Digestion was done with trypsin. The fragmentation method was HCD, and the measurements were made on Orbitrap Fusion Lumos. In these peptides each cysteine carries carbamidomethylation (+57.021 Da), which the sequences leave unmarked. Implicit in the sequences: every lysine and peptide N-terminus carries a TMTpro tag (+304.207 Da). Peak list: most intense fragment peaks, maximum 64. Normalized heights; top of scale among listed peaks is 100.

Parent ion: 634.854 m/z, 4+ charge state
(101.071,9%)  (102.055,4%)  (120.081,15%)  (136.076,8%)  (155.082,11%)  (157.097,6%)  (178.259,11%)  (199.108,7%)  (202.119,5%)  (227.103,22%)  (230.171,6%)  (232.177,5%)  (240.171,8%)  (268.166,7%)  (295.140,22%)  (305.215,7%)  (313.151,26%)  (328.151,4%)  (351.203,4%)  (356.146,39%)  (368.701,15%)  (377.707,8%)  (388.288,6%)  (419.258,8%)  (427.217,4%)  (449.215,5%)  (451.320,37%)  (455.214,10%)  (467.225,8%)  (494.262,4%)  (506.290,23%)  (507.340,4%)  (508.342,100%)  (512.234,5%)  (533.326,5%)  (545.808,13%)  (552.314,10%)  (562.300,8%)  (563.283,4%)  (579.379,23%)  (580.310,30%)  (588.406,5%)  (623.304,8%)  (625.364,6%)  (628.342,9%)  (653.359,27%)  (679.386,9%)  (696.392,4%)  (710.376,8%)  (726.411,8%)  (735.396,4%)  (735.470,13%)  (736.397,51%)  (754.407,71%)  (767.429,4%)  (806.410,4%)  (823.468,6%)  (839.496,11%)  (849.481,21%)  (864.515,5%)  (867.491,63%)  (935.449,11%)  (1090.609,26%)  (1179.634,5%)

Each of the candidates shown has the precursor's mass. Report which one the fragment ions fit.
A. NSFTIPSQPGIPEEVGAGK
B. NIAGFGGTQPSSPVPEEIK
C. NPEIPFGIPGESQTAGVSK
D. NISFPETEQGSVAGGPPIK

It is A, NSFTIPSQPGIPEEVGAGK. Matches (b and y ions) = 14 for A, 2 for B, 2 for C and 2 for D.

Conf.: secure, 99%
Peak annotations:
451.320 y1
508.342 y2
579.379 y3
735.470 y5
864.515 y6
1090.609 y8
545.808 y8++
679.386 y11++
419.258 b1
506.290 b2
653.359 b3
754.407 b4
867.491 b5
1179.634 b8
736.397 b4-H2O
849.481 b5-H2O
625.364 a3
726.411 a4
839.496 a5
155.082 internal-PG
157.097 internal-VG
199.108 internal-PE-CO
227.103 internal-PE
268.166 internal-PGI
295.140 internal-PSQ-H2O
313.151 internal-PSQ
356.146 internal-PEE
455.214 internal-PEEV
467.225 internal-PSQPG
494.262 internal-PGIPE
512.234 internal-PEEVG
580.310 internal-PSQPGI
623.304 internal-PGIPEE
101.071 imm(Q)
102.055 imm(E)
120.081 imm(F)
305.215 cleaved tag